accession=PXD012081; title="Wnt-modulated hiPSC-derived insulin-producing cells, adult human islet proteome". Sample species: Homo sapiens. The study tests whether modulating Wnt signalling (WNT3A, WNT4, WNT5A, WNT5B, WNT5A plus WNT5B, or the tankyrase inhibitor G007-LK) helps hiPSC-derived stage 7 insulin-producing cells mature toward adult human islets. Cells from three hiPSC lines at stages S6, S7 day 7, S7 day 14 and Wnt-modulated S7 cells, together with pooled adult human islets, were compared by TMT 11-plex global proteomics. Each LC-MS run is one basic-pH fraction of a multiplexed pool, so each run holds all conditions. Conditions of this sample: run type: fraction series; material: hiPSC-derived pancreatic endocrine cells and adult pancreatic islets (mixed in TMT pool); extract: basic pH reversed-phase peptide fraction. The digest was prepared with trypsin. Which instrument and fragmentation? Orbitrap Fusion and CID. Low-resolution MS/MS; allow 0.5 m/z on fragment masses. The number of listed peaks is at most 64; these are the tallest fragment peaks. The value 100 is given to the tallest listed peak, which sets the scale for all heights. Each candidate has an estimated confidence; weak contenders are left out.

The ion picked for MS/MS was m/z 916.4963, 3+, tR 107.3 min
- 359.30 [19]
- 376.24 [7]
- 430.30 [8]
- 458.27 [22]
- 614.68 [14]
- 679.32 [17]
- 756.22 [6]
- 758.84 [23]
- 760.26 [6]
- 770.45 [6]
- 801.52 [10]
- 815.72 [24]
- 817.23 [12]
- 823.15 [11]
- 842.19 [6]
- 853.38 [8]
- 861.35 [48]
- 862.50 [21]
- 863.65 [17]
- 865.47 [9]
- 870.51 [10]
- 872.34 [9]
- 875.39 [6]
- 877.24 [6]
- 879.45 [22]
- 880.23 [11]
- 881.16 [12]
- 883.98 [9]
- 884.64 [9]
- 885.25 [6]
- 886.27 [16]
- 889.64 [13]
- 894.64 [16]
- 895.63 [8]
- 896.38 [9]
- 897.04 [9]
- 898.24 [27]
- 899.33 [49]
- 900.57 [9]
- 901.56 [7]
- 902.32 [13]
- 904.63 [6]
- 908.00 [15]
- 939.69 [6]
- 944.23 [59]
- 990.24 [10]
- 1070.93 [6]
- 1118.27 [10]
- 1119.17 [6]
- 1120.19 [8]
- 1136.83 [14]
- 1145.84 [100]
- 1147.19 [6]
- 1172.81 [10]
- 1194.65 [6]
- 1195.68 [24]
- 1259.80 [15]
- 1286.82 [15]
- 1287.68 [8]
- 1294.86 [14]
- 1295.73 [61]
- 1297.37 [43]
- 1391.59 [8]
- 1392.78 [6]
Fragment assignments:
861.35: y8+
990.24: y9+
1391.59: y12+
939.69: y14++
1145.84: y18++
359.30: b1+
458.27: b2+
870.51: b6+
614.68: b7++
758.84: b9++
815.72: b10++
879.45: b11++
944.23: b12++
1172.81: b17++
1136.83: y18-H2O++
1120.19: b16-H2O++
430.30: a2+
862.50: y8+ M+1
1392.78: y12+ M+1
Rank 1: [TMT6plex]-EVPTTLK[TMT6plex]EC[Carbamidomethyl]IQEPSSVSQTR
Estimated probability: 0.99
Bonds covered: 10 of 19; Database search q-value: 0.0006; Species: Homo sapiens